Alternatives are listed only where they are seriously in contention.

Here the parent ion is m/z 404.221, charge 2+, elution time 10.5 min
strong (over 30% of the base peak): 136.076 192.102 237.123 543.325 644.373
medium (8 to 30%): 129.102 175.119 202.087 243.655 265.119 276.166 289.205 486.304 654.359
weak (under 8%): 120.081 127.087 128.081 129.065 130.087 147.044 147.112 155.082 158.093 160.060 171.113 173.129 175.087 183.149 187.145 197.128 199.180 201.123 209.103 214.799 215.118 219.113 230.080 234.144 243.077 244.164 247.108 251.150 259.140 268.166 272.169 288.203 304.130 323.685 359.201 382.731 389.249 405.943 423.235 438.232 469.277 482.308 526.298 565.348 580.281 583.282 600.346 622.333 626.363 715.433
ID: YTGPITR, probability 0.99
PTMs: none
Theoretical neutral mass: 806.4287 Da
Explained intensity: 67%
Bond coverage: 6 of 6
Precursor neutral mass: 806.427 Da
Order taken from the database: none
Peak annotations:
175.119 → y1
276.166 → y2
389.249 → y3
486.304 → y4
243.655 → y4^2
543.325 → y5
272.169 → y5^2
644.373 → y6
265.119 → b2
158.093 → y1-NH3
259.140 → y2-NH3
469.277 → y4-NH3
526.298 → y5-NH3
626.363 → y6-H2O
247.108 → b2-H2O
304.130 → b3-H2O
237.123 → a2
127.087 → int(GP-CO)
155.082 → int(GP)
268.166 → int(GPI)
136.076 → imm(Y)

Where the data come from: Cleaved with trypsin. Spectra from Q Exactive HF, fragmentation method HCD.